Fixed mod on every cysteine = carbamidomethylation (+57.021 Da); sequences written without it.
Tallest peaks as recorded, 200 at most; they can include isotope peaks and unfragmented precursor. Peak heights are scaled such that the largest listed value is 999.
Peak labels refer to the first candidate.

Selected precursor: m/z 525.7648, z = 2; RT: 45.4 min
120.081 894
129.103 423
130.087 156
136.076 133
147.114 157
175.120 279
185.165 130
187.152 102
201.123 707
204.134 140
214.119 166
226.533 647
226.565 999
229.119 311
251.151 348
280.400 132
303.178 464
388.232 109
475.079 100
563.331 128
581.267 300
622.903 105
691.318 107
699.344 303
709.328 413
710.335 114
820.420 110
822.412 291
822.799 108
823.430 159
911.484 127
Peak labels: 175.120 [y1 +R]; 303.178 [y2 +Q]; 581.267 [y4 +YD]; 709.328 [y5 +Q]; 822.412 [y6 +L]; 229.119 [b2 +DL]; 691.318 [y5-H2O]; 201.123 [a2]; 136.076 [imm(Y)]; 710.335 [y5 isotope]
Candidates, best first:
  DLLQYDQR: 99%
Theoretical neutral mass: 1049.5142 Da | Mass error: +0.8 ppm | Bond coverage: 5 of 7 | Precursor neutral mass: 1049.515 Da | Residues whose order the peaks leave open: D1-L2, Y5-D6

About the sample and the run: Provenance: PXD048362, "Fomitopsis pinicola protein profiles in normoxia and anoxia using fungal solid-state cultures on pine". The sample derives from Fomitopsis pinicola. Peptides were generated by digestion with trypsin. Instrument for these spectra: Orbitrap Exploris 480.